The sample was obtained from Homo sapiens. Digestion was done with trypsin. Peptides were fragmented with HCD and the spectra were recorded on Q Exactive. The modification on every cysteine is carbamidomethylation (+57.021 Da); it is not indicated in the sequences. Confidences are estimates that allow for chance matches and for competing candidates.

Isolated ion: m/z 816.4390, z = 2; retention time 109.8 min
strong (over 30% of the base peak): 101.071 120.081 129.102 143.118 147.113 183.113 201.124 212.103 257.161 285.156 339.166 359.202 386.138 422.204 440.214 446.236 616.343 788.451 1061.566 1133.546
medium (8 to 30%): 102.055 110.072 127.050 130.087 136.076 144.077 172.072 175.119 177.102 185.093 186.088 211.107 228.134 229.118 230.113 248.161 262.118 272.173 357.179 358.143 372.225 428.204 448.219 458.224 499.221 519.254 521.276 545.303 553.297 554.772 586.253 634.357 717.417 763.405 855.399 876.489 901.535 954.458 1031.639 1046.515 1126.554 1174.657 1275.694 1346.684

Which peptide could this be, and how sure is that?
EVQTIGQIELCLTK
Estimated confidence: 99%

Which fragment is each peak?
101.071: imm(Q)
102.055: a1
129.102: y1-H2O
130.087: y1-NH3
147.113: y1
201.124: a2
211.107: b2-H2O
229.118: b2
248.161: y2
339.166: b3-H2O
357.179: b3
440.214: b4-H2O
458.224: b4
521.276: y4
553.297: b5-H2O
616.343: y5-H2O
634.357: y5
763.405: y6
876.489: y7
1061.566: y9
1174.657: y10
1275.694: y11

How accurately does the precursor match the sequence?
The calculated m/z comes out at 816.4373, for an error of +2.1 ppm.

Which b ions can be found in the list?
b2, b3 and b4.